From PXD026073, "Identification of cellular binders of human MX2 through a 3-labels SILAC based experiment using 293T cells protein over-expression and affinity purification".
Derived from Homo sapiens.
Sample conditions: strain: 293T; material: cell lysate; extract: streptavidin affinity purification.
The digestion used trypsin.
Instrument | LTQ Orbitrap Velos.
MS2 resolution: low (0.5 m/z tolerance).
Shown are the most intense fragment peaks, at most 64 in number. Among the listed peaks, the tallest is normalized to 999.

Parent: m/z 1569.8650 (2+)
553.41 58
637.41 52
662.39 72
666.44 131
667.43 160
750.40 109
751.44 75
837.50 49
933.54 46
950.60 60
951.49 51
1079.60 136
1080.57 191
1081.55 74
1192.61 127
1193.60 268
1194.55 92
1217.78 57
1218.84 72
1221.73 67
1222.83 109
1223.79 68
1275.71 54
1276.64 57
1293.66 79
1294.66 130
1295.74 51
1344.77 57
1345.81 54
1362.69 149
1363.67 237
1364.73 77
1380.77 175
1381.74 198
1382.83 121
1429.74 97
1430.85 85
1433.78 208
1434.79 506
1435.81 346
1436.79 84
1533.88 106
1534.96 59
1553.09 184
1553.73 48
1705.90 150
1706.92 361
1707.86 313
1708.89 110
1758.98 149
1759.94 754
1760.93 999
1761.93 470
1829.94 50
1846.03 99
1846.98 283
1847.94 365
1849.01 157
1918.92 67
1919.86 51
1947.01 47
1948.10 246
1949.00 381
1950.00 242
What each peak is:
553.41 y(5)+
637.41 b(6)+
666.44 y(6)+
750.40 b(7)+
837.50 b(8)+
933.54 b(9)-NH3+
950.60 b(9)+
1079.60 b(10)+
1192.61 b(11)+
1221.73 y(11)+
1275.71 b(12)-H2O+
1276.64 b(12)-NH3+
1293.66 b(12)+
1362.69 b(13)-H2O+
1363.67 b(13)-NH3+ or y(25)-H2O++
1380.77 b(13)+
1433.78 y(13)+
1705.90 b(16)+
1758.98 y(16)+
1846.03 y(17)+
1947.01 y(18)+
Candidates:
- GISHELISLEITSPEVPDLTIIDLPGITR(+10.01) (0.90)
Chemical formula: C134[13C]6H234N30[15N]4O46
Monoisotopic mass: 3137.7099 Da
Mass error: +1.8 ppm
Bonds covered: 12 of 28
Protein: Interferon-induced GTP-binding protein Mx2 (MX2, P20592)
Organism: Homo sapiens
Neutral mass: 3137.715 Da